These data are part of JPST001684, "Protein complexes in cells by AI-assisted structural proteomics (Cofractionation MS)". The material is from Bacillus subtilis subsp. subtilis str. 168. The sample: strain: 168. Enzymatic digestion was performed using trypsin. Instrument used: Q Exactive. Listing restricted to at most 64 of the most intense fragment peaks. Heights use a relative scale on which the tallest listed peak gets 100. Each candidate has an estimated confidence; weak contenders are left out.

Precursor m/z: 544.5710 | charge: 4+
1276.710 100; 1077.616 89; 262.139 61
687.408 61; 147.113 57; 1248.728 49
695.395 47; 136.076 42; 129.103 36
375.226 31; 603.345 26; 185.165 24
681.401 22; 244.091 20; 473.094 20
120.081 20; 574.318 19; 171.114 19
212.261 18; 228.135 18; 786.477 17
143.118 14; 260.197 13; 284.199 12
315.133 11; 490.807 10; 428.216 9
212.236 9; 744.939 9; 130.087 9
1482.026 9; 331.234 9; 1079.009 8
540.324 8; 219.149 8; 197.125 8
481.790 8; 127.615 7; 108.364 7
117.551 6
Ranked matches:
1. RPTIGRPIAN(deam)AGALVLNEALK (confidence 95%)
Modifications: deamidation on N10 | Molecular formula: C96H167N29O28 | Monoisotopic mass: 2174.2535 Da | Mass error: +0.6 ppm | Backbone bonds with an ion: 10 of 20 | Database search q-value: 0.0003 | Taxon: Bacillus subtilis | Neutral mass: 2174.255 Da
Fragment assignments:
1276.710 100 = b_13; 1077.616 89 = b_10; 262.139 61 = ?
687.408 61 = y_6; 147.113 57 = y_1; 1248.728 49 = ?
695.395 47 = b_14²⁺; 136.076 42 = ?; 129.103 36 = y_1-H2O
375.226 31 = ?; 603.345 26 = b_12²⁺; 185.165 24 = ?
681.401 22 = ?; 244.091 20 = internal NE; 473.094 20 = ?
120.081 20 = ?; 574.318 19 = y_5; 171.114 19 = internal IG
212.261 18 = ?; 228.135 18 = internal LN; 786.477 17 = y_7
143.118 14 = internal IG-CO; 260.197 13 = y_2; 284.199 12 = internal ALV
315.133 11 = ?; 490.807 10 = ?; 428.216 9 = internal LNEA
212.236 9 = ?; 744.939 9 = b_15²⁺; 130.087 9 = y_1-NH3
1482.026 9 = ?; 331.234 9 = y_3; 1079.009 8 = ?
540.324 8 = precursor-NH3⁴⁺; 219.149 8 = ?; 197.125 8 = ?
481.790 8 = b_9²⁺; 127.615 7 = ?; 108.364 7 = ?
117.551 6 = ?